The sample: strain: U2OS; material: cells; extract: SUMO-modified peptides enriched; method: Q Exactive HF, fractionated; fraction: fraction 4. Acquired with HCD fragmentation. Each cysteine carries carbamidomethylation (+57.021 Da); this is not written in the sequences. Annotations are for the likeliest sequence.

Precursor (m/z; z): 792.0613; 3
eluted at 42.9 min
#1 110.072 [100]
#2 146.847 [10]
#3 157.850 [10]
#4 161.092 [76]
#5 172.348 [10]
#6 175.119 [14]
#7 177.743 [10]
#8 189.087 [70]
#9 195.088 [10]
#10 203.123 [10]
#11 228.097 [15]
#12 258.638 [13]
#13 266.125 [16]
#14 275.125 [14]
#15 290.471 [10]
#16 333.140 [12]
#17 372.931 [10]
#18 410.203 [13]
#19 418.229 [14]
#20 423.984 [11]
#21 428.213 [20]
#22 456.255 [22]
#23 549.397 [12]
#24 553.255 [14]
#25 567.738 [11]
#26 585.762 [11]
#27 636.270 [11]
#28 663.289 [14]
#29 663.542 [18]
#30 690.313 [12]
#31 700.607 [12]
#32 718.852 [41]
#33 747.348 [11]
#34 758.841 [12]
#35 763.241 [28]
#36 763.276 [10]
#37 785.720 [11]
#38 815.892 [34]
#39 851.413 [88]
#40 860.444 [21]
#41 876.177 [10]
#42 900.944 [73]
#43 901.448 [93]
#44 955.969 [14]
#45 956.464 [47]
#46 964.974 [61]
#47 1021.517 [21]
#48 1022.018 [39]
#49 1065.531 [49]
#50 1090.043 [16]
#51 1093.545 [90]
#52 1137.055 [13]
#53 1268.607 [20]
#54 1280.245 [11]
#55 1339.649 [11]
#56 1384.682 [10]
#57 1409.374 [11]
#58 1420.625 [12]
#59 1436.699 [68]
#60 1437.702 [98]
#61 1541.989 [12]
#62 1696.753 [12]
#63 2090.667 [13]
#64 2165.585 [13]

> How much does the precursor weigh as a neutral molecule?
Neutral mass = 3 × (m/z − 1.00728) = 2373.162 Da.

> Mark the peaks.
y1+ +R at 175.119 | y7+ at 860.444 | y11+ at 1268.607 | y12+ +A at 1339.649 | y13+ +P at 1436.699 | y13++ at 718.852 | y15++ +GH at 815.892 | y16++ +A at 851.413 | y17++ +V at 900.944 | y18++ +Q at 964.974 | y19++ +L at 1021.517 | y21++ +GS at 1093.545 | y22++ +S at 1137.055 | b2+ +TS at 189.087 | b4+ +GS at 333.140 | y18-H2O++ at 955.969 | y18-NH3++ at 956.464 | b3-H2O+ at 228.097 | b5-H2O+ at 428.213 | a2+ at 161.092 | int. GH at 195.088 | int. AGH at 266.125 | H immonium at 110.072 | y17++ 13C at 901.448 | y19++ 13C at 1022.018 | y13+ 13C at 1437.702

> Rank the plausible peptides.
TSGSLQVAGHPAGSTYSEQDILR, high, 99%

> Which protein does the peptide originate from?
Autism susceptibility gene 2 protein (AUTS2, Q8WXX7), residues 473 to 495.

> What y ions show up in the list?
y1, y7, y11, y12, y13, y15, y16, y17, y18, y19, y21 and y22.